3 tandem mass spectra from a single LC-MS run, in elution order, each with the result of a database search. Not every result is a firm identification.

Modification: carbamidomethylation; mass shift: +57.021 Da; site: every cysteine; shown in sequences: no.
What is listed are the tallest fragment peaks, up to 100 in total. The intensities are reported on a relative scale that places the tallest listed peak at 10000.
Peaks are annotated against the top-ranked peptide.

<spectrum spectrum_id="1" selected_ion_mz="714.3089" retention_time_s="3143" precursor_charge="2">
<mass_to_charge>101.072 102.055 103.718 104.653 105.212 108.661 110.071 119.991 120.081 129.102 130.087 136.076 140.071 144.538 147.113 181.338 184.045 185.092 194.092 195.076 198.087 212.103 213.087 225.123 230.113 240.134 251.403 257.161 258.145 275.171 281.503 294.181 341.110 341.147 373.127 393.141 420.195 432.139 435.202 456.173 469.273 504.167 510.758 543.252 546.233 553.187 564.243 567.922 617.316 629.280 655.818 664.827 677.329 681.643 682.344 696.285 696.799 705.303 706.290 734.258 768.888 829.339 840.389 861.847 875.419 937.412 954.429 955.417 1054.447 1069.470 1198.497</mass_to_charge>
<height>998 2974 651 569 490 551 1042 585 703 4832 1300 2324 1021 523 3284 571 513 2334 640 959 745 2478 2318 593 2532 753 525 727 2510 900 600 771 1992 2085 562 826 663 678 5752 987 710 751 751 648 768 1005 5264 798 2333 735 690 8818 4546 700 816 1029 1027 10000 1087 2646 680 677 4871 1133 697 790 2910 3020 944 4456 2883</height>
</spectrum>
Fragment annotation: 147.113 y1+ +K; 275.171 y2+ +Q; 435.202 y3+ +C; 564.243 y4+ +E; 677.329 y5+ +L; 840.389 y6+ +Y; 955.417 y7+ +N[Deamidated]; 1069.470 y8+ +N; 1198.497 y9+ +E; 230.113 b2+ +QT; 129.102 y1-H2O+; 130.087 y1-NH3+; 257.161 y2-H2O+; 258.145 y2-NH3+; 546.233 y4-H2O+; 937.412 y7-H2O+; 212.103 b2-H2O+; 213.087 b2-NH3+; 341.147 b3-H2O+; 456.173 b4-NH3+; 734.258 b6-NH3+; 101.072 a1+; 705.303 p-H2O++; 393.141 internal-NN[Deamidated]Y; 102.055 E immonium; 136.076 Y immonium
Hits: {"QTENN[Deamidated]YLECQK": 0.55, "QTEN[Deamidated]NYLECQK": 0.45}
Too few site-determining ions to place the modification firmly.
Observed mass: 1426.603 Da

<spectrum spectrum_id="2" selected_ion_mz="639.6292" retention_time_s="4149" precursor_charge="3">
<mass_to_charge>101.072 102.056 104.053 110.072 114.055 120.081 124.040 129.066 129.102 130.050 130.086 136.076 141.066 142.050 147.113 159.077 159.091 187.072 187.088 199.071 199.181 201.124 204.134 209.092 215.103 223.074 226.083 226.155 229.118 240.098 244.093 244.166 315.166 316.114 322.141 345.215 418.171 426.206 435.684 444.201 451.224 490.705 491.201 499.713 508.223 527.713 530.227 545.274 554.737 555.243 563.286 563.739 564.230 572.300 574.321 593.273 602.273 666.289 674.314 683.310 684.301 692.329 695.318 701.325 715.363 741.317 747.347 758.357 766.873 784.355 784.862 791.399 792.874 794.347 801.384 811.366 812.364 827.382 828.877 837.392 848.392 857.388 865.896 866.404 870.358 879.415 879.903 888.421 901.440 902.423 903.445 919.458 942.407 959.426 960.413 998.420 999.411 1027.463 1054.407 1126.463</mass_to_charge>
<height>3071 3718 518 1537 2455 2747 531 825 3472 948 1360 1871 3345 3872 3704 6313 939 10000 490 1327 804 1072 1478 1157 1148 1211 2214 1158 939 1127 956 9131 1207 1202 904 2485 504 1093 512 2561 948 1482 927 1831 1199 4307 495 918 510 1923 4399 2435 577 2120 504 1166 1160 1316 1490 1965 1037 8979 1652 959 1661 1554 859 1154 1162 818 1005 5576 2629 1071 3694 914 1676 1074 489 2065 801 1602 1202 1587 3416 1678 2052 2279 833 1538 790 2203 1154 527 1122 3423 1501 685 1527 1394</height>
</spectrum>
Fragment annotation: 147.113 y1+ +K; 244.166 y2+ +P; 345.215 y3+ +T; 563.286 y5+ +SM; 692.329 y6+ +E; 791.399 y7+ +V; 919.458 y8+ +Q; 801.384 y14++; 187.072 b2+ +GE; 316.114 b3+ +E; 741.317 b7+; 870.358 b8+ +E; 435.684 b8++; 998.420 b9+ +Q; 499.713 b9++; 563.739 b10++ +Q; 129.102 y1-H2O+; 130.086 y1-NH3+; 226.155 y2-H2O+; 545.274 y5-H2O+; 674.314 y6-H2O+; 901.440 y8-H2O+; 902.423 y8-NH3+; 451.224 y8-H2O++; 666.289 y12-NH3++; 792.874 y14-NH3++; 857.388 y15-NH3++; 490.705 b9-H2O++; 491.201 b9-NH3++; 554.737 b10-H2O++; 159.077 a2+; 201.124 internal-VE-CO; 229.118 internal-VE; 683.310 internal-PRGDEQ; 101.072 Q immonium; 102.056 E immonium; 104.053 M immonium
Hits: {"GEEPRGDEQQVESMTPK": 0.99}
Theoretical neutral mass: 1915.8582 Da
Observed mass: 1915.866 Da

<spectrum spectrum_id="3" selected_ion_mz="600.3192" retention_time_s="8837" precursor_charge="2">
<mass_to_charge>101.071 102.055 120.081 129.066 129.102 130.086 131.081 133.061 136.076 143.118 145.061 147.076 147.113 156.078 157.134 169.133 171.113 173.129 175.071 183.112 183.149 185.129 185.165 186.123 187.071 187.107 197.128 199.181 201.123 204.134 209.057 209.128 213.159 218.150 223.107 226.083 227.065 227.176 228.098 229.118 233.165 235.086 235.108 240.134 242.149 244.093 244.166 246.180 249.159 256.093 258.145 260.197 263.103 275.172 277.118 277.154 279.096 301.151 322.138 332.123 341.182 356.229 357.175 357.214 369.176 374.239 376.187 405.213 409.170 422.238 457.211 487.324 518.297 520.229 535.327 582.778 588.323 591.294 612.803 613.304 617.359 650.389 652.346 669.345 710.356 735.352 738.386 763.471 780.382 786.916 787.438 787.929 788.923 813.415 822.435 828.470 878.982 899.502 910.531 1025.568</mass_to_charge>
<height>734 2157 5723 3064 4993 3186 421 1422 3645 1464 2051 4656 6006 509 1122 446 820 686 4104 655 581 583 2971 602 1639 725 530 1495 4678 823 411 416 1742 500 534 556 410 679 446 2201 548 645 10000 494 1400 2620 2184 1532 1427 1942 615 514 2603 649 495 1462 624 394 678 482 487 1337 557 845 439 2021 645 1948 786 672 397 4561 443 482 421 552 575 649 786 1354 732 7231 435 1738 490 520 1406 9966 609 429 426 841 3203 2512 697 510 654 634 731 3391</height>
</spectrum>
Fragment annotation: 147.113 y1+ +K; 246.180 y2+ +V; 374.239 y3+ +Q; 487.324 y4+ +L; 650.389 y5+ +Y; 763.471 y6+ +L; 910.531 y7+ +F; 1025.568 y8+ +N[Deamidated]; 175.071 b2+ +SS; 129.102 y1-H2O+; 130.086 y1-NH3+; 356.229 y3-H2O+; 357.214 y3-NH3+; 147.076 a2+; 376.187 internal-N[Deamidated]FL; 405.213 internal-YLQ; 518.297 internal-LYLQ; 101.071 Q immonium; 120.081 F immonium; 136.076 Y immonium
Hits: {"SSN[Deamidated]FLYLQVK": 0.99}
Theoretical neutral mass: 1198.6234 Da
Observed mass: 1198.624 Da

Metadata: The sample originates from Homo sapiens. Experimental condition: material: colorectal tissue, microdissected cells (FFPE); clinical group: adenoma. Peptides were generated by digestion with trypsin. Fragmented by HCD.